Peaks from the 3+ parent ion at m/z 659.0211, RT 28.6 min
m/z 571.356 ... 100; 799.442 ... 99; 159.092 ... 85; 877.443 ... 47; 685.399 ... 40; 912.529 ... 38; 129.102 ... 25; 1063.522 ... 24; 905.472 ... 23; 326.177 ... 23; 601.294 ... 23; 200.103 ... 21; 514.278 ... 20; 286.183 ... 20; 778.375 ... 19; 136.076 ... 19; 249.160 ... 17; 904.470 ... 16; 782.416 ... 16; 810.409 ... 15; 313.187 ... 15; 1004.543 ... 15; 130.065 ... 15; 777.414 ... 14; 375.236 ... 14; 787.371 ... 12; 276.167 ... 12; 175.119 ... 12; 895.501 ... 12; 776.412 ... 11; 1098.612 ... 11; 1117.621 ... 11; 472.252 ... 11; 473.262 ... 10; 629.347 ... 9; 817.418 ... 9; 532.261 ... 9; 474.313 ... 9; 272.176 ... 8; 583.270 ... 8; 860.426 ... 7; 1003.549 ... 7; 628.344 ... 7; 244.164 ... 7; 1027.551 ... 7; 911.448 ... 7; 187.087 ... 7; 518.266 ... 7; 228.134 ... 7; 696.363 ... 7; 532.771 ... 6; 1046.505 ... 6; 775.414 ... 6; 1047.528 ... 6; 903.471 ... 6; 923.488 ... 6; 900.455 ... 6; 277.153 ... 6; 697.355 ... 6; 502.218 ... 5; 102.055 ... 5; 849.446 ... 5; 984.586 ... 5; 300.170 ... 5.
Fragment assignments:
- 175.119: y1
- 276.167: y2
- 375.236: y3
- 571.356: y5
- 286.183: y5++
- 685.399: y6
- 799.442: y7
- 912.529: y8
- 1098.612: y9
- 277.153: b2
- 778.375: b7
- 877.443: b8
- 1063.522: b9
- 532.261: b9++
- 782.416: y7-NH3
- 895.501: y8-NH3
- 1046.505: b9-NH3
- 249.160: a2
- 849.446: a8
- 228.134: internal LN
- 272.176: internal WL-CO
- 300.170: internal WL
- 136.076: immonium Y
- 159.092: immonium W
Possible peptides: {"YLKNGSDVWLNNPVVTR": "very strong"}
Monoisotopic mass: 1974.0323 Da
Protein: Alpha-glucan phosphorylase (Amuc_0235, B2UMC9)
Residues: 430-446
Protein's organism: Akkermansia muciniphila
Precursor neutral mass: 1974.041 Da
Apparently also in the isolation window: AQLVQFGVPAER [z=2] - b2 200.103, b3 313.187, y4 472.252, y6 628.344, y7 775.414, y8 903.471

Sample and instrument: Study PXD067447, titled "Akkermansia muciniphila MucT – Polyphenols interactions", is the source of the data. The sample was sourced from Akkermansia muciniphila ATCC BAA-835. The sample: strain: MucT (ATCC BAA-835); material: cells; medium: basal medium; treatment: vehicle control; time: 12 h. Cleaved with trypsin. Instrument: Orbitrap Exploris 480; fragmentation: HCD.